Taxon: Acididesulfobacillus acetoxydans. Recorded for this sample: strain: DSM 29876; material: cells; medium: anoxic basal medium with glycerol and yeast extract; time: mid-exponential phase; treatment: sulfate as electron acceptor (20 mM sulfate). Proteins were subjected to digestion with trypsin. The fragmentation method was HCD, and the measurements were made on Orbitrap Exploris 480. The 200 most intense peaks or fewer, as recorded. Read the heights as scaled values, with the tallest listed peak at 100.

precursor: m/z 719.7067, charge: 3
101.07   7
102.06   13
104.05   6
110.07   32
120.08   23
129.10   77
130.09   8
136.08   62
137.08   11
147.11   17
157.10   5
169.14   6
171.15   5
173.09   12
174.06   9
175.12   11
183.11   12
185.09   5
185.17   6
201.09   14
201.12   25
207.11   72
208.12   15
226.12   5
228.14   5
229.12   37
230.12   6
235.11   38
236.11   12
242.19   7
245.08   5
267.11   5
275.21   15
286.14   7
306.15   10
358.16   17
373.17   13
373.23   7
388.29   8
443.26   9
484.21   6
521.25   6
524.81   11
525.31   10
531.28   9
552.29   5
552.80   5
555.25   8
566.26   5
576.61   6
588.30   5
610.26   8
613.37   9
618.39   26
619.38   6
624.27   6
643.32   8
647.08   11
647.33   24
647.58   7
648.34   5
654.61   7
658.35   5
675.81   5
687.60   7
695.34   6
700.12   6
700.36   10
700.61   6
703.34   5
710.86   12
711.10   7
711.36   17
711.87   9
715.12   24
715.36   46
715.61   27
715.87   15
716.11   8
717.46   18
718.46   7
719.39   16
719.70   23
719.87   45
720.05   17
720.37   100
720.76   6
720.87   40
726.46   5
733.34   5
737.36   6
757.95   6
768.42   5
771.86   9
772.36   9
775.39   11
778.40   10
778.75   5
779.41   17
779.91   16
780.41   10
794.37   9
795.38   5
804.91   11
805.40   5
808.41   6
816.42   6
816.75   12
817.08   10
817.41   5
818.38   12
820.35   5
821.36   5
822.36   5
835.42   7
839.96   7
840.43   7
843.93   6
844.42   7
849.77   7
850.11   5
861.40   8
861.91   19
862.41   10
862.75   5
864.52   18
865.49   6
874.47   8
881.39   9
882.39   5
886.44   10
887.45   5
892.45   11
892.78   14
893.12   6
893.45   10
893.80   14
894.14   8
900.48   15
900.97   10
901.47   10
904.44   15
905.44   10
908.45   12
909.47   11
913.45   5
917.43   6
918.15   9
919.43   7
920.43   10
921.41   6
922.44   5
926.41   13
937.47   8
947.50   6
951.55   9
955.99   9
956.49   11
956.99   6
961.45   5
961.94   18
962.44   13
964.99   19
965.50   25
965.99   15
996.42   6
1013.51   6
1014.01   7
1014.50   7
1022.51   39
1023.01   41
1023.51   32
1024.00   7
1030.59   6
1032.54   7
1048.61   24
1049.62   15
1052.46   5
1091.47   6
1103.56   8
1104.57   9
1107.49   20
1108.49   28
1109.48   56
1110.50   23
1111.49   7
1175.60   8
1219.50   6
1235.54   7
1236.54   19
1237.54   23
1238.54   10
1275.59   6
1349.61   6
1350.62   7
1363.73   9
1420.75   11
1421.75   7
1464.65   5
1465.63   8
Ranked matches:
1. LDELEHGPW(+31.99)PSFVTEIKK - probable, 90%
Share of listed intensity explained: 35%
Taxon: Acididesulfobacillus acetoxydans
Observed mass: 2156.098 Da
Order not fixed by the main ion series: P8-W9, T14-E15
Labelled peaks:
147.11	y1 +K
275.21	y2 +K
388.29	y3 +I
618.39	y5 +TE
717.46	y6 +V
864.52	y7 +F
951.55	y8 +S
1048.61	y9 +P
524.81	y9 2+
1363.73	y11 +PW(+31.99)
1420.75	y12 +G
710.86	y12 2+
779.41	y13 2+ +H
843.93	y14 2+ +E
900.48	y15 2+ +L
964.99	y16 2+ +E
1022.51	y17 2+ +D
229.12	b2 +LD
358.16	b3 +E
737.36	b6 +LEH
794.37	b7 +G
1109.48	b9 +PW(+31.99)
555.25	b9 2+
129.10	y1-H2O
130.09	y1-NH3
1030.59	y9-H2O
835.42	y14-NH3 2+
955.99	y16-H2O 2+
1013.51	y17-H2O 2+
1091.47	b9-H2O
1275.59	b11-H2O
201.12	a2
719.70	precursor 3+
102.06	Imm-E
110.07	Imm-H
120.08	Imm-F
230.12	b2 isotope
525.31	y9 2+ isotope
711.36	y12 2+ isotope
711.87	y12 2+ 2nd isotope
718.46	y6 isotope
779.91	y13 2+ isotope
780.41	y13 2+ 2nd isotope
844.42	y14 2+ isotope
956.49	y16-H2O 2+ isotope
956.99	y16-H2O 2+ 2nd isotope
1014.01	y17-H2O 2+ isotope
1014.50	y17-H2O 2+ 2nd isotope
1023.01	y17 2+ isotope
1023.51	y17 2+ 2nd isotope
1024.00	y17 2+ 3rd isotope
1049.62	y9 isotope
1110.50	b9 isotope
1111.49	b9 2nd isotope
1421.75	y12 isotope